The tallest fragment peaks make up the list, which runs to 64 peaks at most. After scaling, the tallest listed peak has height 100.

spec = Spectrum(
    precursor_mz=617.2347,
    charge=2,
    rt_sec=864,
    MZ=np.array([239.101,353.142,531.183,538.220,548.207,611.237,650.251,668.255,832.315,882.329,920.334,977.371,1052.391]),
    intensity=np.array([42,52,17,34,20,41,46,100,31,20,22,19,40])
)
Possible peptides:
1. GGSGGSYGGGGSGGGY 90%
Modifications: none
Chemical formula: C49H68N16O22
Theoretical neutral mass: 1232.4694 Da
Error: -11.8 ppm
Share of listed intensity explained: 75%
Backbone bonds with an ion: 5 of 15
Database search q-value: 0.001
Observed mass: 1232.455 Da
Residues the ladder does not order: G1-Y7, G9-S12
Ions assigned:
239.101	y2 +GY
353.142	y4 +GG
611.237	y8
668.255	y9 +G
1052.391	b15
650.251	y9-H2O
548.207	b7-H2O
920.334	b13-H2O

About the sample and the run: The sample originates from Neocapritermes taracua. The digesting enzyme was trypsin. Source instrument: timsTOF SCP.